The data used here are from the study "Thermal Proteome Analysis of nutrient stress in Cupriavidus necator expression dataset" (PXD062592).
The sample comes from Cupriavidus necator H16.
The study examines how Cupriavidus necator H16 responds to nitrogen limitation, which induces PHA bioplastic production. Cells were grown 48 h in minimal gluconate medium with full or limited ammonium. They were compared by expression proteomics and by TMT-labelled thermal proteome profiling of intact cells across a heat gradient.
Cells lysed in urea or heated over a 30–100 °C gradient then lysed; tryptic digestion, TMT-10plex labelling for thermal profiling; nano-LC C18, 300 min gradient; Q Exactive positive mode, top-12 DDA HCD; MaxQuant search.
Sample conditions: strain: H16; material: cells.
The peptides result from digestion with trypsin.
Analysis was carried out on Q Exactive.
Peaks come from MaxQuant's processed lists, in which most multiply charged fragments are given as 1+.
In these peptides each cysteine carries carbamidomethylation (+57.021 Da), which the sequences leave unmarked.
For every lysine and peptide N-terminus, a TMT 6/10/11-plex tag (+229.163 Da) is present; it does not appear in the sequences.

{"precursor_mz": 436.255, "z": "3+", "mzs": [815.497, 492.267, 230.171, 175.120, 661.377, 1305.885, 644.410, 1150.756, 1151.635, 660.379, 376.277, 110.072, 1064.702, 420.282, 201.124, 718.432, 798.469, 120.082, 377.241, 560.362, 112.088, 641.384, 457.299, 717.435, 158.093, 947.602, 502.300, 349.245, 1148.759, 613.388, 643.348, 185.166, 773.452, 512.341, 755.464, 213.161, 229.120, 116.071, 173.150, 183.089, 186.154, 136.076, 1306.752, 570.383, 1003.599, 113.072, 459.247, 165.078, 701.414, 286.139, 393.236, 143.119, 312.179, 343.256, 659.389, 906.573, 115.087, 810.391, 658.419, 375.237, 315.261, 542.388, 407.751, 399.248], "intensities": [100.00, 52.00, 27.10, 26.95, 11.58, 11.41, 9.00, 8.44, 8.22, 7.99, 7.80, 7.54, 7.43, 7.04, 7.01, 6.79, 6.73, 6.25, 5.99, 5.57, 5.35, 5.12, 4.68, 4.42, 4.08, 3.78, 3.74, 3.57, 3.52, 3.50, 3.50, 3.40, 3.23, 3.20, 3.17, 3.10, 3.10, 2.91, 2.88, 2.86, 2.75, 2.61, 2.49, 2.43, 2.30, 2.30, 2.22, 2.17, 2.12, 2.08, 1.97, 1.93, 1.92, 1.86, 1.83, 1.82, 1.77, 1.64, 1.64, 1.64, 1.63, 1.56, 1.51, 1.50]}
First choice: FDPGKER
Estimated confidence: almost certain, 98%
Chemical formula: C53[13C]8H97N13[15N]2O16 | Calculated monoisotopic mass: 1305.7447 Da | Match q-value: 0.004 | Protein's organism: Cupriavidus necator | Order taken from the database: P3-K5
Fragment matches: imm R-NH3 = 112.088, imm F = 120.082, y1-NH3 = 158.093, y1 = 175.120, cleaved tag = 230.171, a1 = 349.245, b1 = 377.241, y5-H2O(2+) = 399.248, b2 = 492.267, b5(2+) = 502.300, int. PGK = 512.341, int. PGKE = 641.384, y4-NH3 = 701.414, y5-NH3 = 798.469, y5 = 815.497, b5 = 1003.599, precursor = 1306.752